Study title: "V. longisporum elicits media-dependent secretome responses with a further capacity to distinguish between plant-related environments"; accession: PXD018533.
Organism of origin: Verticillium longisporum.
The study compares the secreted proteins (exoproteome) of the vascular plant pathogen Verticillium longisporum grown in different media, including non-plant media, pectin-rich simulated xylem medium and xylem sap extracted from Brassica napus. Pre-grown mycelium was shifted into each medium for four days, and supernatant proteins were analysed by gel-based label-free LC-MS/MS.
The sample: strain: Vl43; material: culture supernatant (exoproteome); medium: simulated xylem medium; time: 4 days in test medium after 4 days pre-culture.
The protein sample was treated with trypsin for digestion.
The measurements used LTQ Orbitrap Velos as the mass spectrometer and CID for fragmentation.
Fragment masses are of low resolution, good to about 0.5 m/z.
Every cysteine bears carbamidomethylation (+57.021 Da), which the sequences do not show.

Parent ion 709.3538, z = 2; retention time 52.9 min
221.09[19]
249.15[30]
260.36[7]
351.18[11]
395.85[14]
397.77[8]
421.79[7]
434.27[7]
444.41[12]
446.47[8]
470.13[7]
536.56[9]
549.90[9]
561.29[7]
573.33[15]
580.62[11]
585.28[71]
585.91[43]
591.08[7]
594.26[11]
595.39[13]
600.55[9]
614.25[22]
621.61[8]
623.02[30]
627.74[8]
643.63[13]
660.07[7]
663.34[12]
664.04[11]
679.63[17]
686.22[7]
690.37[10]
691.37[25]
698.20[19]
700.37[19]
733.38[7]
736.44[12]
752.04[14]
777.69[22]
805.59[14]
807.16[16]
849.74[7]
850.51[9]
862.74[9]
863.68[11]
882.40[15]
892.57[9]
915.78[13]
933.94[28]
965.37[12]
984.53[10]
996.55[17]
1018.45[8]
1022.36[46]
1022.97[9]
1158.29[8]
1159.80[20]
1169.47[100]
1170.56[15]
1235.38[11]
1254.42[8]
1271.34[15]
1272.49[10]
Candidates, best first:
1. TFFGDNYAELLK (secure, 99%)
Mods: none | Calculated monoisotopic mass: 1416.6925 Da | Cleavages seen: 8 of 11
Fragment matches: y5 at 573.33, y6 +Y at 736.44, y7 +N at 850.51, y8 +D at 965.37, y9 +G at 1022.36, y10 +F at 1169.47, y10++ at 585.28, b2 +TF at 249.15, b3 +F at 395.85, b10 at 1158.29, b11 +L at 1271.34, b6-H2O at 664.04, b11-NH3 at 1254.42, a2 at 221.09, prec-H2O++ at 700.37, y10 13C at 1170.56, b11 13C at 1272.49